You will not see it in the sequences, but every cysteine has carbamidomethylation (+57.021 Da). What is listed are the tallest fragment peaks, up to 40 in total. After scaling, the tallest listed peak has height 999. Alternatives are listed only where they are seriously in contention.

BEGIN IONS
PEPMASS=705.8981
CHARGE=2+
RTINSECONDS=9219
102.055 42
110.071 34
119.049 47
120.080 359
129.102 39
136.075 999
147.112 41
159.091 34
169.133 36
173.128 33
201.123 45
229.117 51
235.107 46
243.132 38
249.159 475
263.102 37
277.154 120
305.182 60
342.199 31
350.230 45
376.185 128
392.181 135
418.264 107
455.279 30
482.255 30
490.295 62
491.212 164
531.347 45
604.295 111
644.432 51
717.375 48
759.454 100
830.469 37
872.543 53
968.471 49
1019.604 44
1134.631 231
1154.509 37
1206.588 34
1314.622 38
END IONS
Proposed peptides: {"YLDFLDILLSAK": 0.99}
Mods: none
Formula: C68H107N13O19
Intensity explained: 81%
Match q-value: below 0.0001
Residues whose order the peaks leave open: Y1-L2, S10-A11
Matched peaks:
- 147.11: y1+
- 305.18: y3+
- 418.26: y4+
- 531.35: y5+
- 644.43: y6+
- 759.45: y7+
- 872.54: y8+
- 1019.60: y9+
- 1134.63: y10+
- 277.15: b2+
- 392.18: b3+
- 129.10: y1-H2O+
- 201.12: y2-NH3+
- 249.16: a2+
- 229.12: LD internal
- 235.11: DF-CO internal
- 263.10: DF internal
- 342.20: LDI internal
- 376.19: LDF internal
- 491.21: DFLD internal
- 120.08: immonium F
- 136.08: immonium Y

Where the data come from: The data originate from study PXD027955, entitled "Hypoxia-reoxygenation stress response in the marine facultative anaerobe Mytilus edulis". Derived from Mytilus edulis. Sample details: material: digestive gland mitochondria; extract: phosphoprotein enrichment; treatment: normoxic control. Proteins were subjected to digestion with trypsin. Instrument | Q Exactive.